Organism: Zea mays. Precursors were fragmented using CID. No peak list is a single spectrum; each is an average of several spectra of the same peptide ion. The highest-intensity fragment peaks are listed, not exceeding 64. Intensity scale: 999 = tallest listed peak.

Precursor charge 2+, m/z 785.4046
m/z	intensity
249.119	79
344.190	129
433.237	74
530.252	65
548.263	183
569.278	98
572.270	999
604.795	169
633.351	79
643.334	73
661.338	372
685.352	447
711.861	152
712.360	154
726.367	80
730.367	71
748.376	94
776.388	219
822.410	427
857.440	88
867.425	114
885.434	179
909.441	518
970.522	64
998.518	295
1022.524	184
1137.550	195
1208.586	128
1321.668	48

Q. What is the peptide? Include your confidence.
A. FTLADLSHLPNADR 0.99

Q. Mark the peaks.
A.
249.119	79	b2
344.190	129	b3-H2O
433.237	74	b4
530.252	65	b5-H2O
548.263	183	b5
569.278	98	y10^2+
572.270	999	y5
604.795	169	y11^2+
633.351	79	n/a
643.334	73	b6-H2O
661.338	372	n/a
685.352	447	y6
711.861	152	y13^2+
712.360	154	y13^2+ isotope
726.367	80	n/a
730.367	71	b7-H2O
748.376	94	b7
776.388	219	precursor-H2O^2+
822.410	427	y7
857.440	88	a8
867.425	114	b8-H2O
885.434	179	b8
909.441	518	y8
970.522	64	a9
998.518	295	b9
1022.524	184	y9
1137.550	195	y10
1208.586	128	y11
1321.668	48	y12

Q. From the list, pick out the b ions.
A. b2, b4, b5, b7, b8 and b9.